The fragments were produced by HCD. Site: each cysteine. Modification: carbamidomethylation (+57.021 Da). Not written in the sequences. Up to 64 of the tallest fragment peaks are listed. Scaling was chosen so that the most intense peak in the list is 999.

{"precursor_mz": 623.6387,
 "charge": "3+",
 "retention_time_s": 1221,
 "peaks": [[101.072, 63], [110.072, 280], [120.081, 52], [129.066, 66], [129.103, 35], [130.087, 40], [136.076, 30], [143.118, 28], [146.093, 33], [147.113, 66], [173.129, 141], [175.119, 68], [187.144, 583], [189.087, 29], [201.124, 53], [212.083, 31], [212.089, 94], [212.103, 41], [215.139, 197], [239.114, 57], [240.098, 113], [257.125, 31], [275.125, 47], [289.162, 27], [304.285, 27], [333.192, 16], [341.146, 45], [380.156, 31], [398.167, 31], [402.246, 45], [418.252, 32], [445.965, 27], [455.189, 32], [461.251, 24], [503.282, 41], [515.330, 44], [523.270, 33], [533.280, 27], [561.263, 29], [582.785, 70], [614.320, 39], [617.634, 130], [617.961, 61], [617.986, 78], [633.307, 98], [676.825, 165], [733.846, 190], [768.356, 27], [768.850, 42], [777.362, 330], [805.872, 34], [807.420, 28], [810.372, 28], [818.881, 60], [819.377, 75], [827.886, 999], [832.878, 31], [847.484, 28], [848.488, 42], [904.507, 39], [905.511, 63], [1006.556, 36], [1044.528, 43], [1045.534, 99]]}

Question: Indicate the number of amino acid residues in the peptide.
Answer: 18 residues in total.

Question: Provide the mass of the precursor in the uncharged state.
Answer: Applying (m/z − 1.00728) × 3 yields 1867.894 Da.

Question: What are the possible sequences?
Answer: TLTSNSTTGTSIGDDSRR
Probability: 0.99

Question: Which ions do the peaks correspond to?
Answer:
y(1) +R 175.119
y(3) +SR 418.252
y(4) +D 533.280
y(11)++ 582.785
y(12)++ +T 633.307
y(13)++ +S 676.825
y(14)++ +N 733.846
y(15)++ +S 777.362
y(16)++ +T 827.886
b(2) +TL 215.139
y(15)-H2O++ 768.356
y(15)-NH3++ 768.850
y(16)-H2O++ 818.881
y(16)-NH3++ 819.377
a(2) 187.144
prec-H2O+++ 617.634
prec-NH3+++ 617.961
internal SI-CO 173.129
internal TS 189.087
internal SI 201.124

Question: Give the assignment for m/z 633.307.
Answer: m/z 633.307 represents y(12)++, namely the last 12 residues (TTGTSIGDDSRR), charge 2+.

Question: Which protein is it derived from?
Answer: E3 ubiquitin-protein ligase Arkadia (RNF111, Q6ZNA4), residues 443 to 460.